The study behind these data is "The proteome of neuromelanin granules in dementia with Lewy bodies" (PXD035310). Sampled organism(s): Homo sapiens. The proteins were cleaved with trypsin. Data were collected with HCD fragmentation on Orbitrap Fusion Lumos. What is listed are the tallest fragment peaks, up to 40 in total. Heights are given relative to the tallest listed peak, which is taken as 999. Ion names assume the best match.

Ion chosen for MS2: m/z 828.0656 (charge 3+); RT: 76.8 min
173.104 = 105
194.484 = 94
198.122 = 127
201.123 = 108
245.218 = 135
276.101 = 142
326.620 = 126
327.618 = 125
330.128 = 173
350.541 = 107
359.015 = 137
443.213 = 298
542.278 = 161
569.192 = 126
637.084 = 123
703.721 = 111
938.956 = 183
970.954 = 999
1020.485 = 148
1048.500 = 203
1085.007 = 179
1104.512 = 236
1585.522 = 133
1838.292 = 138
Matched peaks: 1048.500 -> y9, 970.954 -> y17^2, 1020.485 -> y18^2, 1085.007 -> y19^2, 443.213 -> b4, 542.278 -> b5, 938.956 -> y17-64^2, 330.128 -> int AEE
Possible identities:
1) LAEEVPM(ox)DVASYLYTGDSHQLK [low, 60%]
2) something else [low, 40%]
Observed mass: 2481.175 Da